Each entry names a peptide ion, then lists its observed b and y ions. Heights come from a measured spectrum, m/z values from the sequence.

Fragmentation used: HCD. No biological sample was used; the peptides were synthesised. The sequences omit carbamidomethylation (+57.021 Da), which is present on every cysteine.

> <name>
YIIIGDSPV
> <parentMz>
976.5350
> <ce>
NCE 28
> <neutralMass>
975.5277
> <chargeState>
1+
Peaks
215.139:49 "y2+"
277.155:77 "b2+"
302.171:13 "y3+"
390.239:100 "b3+"
474.219:5 "y5+"
503.323:19 "b4+"
560.344:8 "b5+"
587.304:42 "y6+"
675.371:11 "b6+"
700.388:13 "y7+"
762.403:28 "b7+"
//

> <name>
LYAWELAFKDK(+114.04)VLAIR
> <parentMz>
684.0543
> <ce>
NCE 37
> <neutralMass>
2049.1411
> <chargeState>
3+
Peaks
175.119:41 "y1+"
277.155:74 "b2+"
288.203:10 "y2+"
348.192:19 "b3+"
359.240:31 "y3+"
472.324:42 "y4+"
528.830:37 "y8++"
571.393:27 "y5+"
602.364:37 "y9++"
637.883:32 "y10++"
663.314:5 "b5+"
694.425:45 "y11++"
758.946:30 "y12++"
813.531:52 "y6+"
851.986:28 "y13++"
887.504:29 "y14++"
928.557:100 "y7+"
969.036:6 "y15++"
1056.652:68 "y8+"
1203.721:75 "y9+"
1274.758:59 "y10+"
1387.842:24 "y11+"
1516.885:16 "y12+"
//

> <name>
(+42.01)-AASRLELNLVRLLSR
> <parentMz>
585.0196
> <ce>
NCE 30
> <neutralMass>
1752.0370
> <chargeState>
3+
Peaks
175.119:40 "y1+"
185.092:16 "b2+"
262.151:9 "y2+"
272.124:3 "b3+"
375.235:10 "y3+"
428.225:17 "b4+"
428.790:8 "y7++"
449.243:6 "b8++"
485.811:7 "y8++"
488.319:24 "y4+"
505.785:5 "b9++"
541.309:7 "b5+"
542.353:100 "y9++"
555.319:5 "b10++"
606.875:38 "y10++"
633.370:21 "b11++"
663.417:69 "y11++"
670.352:68 "b6+"
689.912:7 "b12++"
746.454:17 "b13++"
783.436:15 "b7+"
789.970:50 "b14++"
897.479:40 "b8+"
1010.563:14 "b9+"
//

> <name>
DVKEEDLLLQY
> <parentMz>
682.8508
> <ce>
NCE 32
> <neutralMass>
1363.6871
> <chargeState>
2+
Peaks
182.081:41 "y1+"
215.103:4 "b2+"
310.140:56 "y2+"
343.198:6 "b3+"
358.659:2 "b6++"
415.201:4 "b7++"
423.224:12 "y3+"
471.743:6 "b8++"
472.240:14 "b4+"
536.308:2 "y4+"
601.283:20 "b5+"
716.310:31 "b6+"
829.394:81 "b7+"
942.478:100 "b8+"
1055.562:27 "b9+"
1150.599:3 "y9+"
1183.620:4 "b10+"
//

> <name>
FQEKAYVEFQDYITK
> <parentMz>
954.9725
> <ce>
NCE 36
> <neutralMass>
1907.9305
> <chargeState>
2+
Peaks
147.113:27 "y1+"
248.160:72 "y2+"
276.134:100 "b2+"
361.245:25 "y3+"
405.177:35 "b3+"
498.245:4 "b8++"
524.308:30 "y4+"
533.272:12 "b4+"
604.309:30 "b5+"
639.335:17 "y5+"
767.372:28 "b6+"
866.441:12 "b7+"
914.462:19 "y7+"
995.483:14 "b8+"
1043.504:20 "y8+"
1142.573:20 "y9+"
1305.636:15 "y10+"
1376.673:14 "y11+"
1504.768:4 "y12+"
//

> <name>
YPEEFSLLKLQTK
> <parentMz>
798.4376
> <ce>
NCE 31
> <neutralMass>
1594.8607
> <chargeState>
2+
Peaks
147.113:4 "y1+"
248.160:16 "y2+"
261.123:12 "b2+"
376.219:8 "y3+"
390.166:12 "b3+"
489.303:16 "y4+"
519.209:12 "b4+"
603.858:8 "y10++"
617.398:16 "y5+"
666.277:4 "b5+"
668.380:12 "y11++"
716.906:100 "y12++"
730.482:16 "y6+"
843.566:8 "y7+"
930.598:28 "y8+"
979.477:4 "b8+"
1077.667:28 "y9+"
1206.709:16 "y10+"
1220.656:4 "b10+"
1335.752:20 "y11+"
1348.715:4 "b11+"
1432.805:4 "y12+"
//

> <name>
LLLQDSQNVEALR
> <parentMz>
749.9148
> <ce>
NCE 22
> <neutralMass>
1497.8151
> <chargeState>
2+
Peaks
175.119:18 "y1+"
227.175:56 "b2+"
288.203:10 "y2+"
340.259:21 "b3+"
359.240:17 "y3+"
468.318:13 "b4+"
488.283:26 "y4+"
580.289:25 "y10++"
583.345:12 "b5+"
587.351:8 "y5+"
636.831:100 "y11++"
670.377:3 "b6+"
693.373:10 "y12++"
701.394:16 "y6+"
798.436:3 "b7+"
829.453:10 "y7+"
912.479:2 "b8+"
916.485:23 "y8+"
1011.547:6 "b9+"
1031.512:44 "y9+"
1140.589:4 "b10+"
1159.570:30 "y10+"
1211.627:3 "b11+"
1272.654:15 "y11+"
1324.711:4 "b12+"
//

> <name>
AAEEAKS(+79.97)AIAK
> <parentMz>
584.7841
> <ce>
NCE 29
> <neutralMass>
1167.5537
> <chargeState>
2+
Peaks
143.081:57 "b2+"
147.113:63 "y1+"
218.150:100 "y2+"
272.124:38 "b3+"
331.234:10 "y3+"
401.167:31 "b4+"
402.271:19 "y4+"
449.226:10 "y8++"
472.204:26 "b5+"
511.731:4 "b10++"
513.747:59 "y9++"
549.266:48 "y10++"
569.269:13 "y5+"
600.299:23 "b6+"
697.364:10 "y6+"
768.402:35 "y7+"
897.444:22 "y8+"
951.418:33 "b9+"
1022.455:16 "b10+"
1026.487:18 "y9+"
//

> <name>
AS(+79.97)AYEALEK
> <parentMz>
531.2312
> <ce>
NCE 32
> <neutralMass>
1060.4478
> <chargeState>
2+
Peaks
147.113:28 "y1+"
239.043:7 "b2+"
276.155:30 "y2+"
376.695:26 "y6++"
389.239:31 "y3+"
460.277:69 "y4+"
589.319:99 "y5+"
752.383:100 "y6+"
823.420:22 "y7+"
990.418:3 "y8+"
//

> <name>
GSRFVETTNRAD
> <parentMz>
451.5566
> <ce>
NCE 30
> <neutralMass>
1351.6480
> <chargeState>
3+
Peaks
134.045:12 "y1+"
145.061:2 "b2+"
205.082:2 "y2+"
224.619:2 "b4++"
274.153:6 "b5++"
288.640:7 "y5++"
301.162:12 "b3+"
338.674:7 "b6++"
339.164:6 "y6++"
361.183:12 "y3+"
389.198:7 "b7++"
448.230:27 "b4+"
475.226:83 "y4+"
547.299:67 "b5+"
574.794:8 "b10++"
576.274:85 "y5+"
604.805:3 "y10++"
676.341:57 "b6+"
677.321:100 "y6+"
777.389:8 "b7+"
806.364:22 "y7+"
//

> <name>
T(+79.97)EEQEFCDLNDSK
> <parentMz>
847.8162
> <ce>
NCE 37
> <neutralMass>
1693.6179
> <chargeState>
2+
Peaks
147.113:35 "y1+"
234.145:100 "y2+"
349.172:52 "y3+"
463.215:93 "y4+"
576.299:67 "y5+"
691.326:59 "y6+"
851.356:88 "y7+"
998.425:96 "y8+"
1127.467:45 "y9+"
1255.526:25 "y10+"
1384.568:10 "y11+"
//

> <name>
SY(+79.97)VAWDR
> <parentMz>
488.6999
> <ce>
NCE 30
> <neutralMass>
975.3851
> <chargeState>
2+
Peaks
175.119:29 "y1+"
290.146:12 "y2+"
331.069:100 "b2+"
430.137:23 "b3+"
476.225:33 "y3+"
501.174:5 "b4+"
547.262:84 "y4+"
646.331:97 "y5+"
889.360:13 "y6+"
//